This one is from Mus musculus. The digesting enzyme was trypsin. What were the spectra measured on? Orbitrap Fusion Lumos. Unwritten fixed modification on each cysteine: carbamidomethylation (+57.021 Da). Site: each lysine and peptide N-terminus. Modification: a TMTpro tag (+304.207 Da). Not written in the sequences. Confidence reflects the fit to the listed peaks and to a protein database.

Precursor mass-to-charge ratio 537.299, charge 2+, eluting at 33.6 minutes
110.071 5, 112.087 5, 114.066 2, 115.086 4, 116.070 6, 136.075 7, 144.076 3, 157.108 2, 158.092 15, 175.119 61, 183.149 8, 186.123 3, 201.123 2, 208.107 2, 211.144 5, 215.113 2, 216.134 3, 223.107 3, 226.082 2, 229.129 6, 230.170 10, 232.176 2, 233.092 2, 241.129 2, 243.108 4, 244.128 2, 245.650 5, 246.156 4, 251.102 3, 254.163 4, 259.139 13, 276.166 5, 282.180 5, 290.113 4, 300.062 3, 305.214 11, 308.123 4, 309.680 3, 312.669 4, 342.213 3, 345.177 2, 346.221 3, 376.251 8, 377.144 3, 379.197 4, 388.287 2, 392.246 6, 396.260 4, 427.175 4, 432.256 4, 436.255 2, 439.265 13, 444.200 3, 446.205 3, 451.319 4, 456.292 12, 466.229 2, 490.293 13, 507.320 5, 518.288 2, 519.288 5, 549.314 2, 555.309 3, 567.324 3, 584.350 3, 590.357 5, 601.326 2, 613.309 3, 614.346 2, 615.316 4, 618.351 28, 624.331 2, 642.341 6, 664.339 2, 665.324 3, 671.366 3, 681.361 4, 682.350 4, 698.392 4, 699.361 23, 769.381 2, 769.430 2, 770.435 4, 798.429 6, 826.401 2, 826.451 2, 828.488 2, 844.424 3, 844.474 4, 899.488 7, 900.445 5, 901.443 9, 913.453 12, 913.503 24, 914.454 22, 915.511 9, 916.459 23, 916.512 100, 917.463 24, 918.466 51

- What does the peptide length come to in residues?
  Peptide length = 7 residues.

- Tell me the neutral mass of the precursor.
  Subtract 1.00728 from the m/z and multiply the result by 2: 1072.583 Da.

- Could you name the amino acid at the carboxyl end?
  Arginine, i.e. R.

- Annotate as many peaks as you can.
  y1 +R (175.119), y2 +T (276.166), y4 +GV (432.256), y5 +S (519.288), y6 +Y (682.350), b1 +S (392.246), b2 +Y (555.309), b3 +S (642.341), b4 +G (699.361), b5 +V (798.429), y1-H2O (157.108), y1-NH3 (158.092), y2-NH3 (259.139), y6-H2O (664.339), y6-NH3 (665.324), b3-H2O (624.331), a3 (614.346), a4 (671.366), a5 (770.435), internal-SGV (244.128), internal-YSG-H2O (290.113), internal-YSG (308.123), internal-SGVT (345.177), imm R-NH3 (112.087), imm Y (136.075), tag ion (305.214)

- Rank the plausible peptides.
  SYSGVTR
Reliability: confident

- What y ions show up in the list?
  y1, y2, y4, y5 and y6.

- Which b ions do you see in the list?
  b1, b2, b3, b4 and b5.

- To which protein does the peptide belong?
  Septin-9 (Septin9, Q80UG5), residues 4 to 10.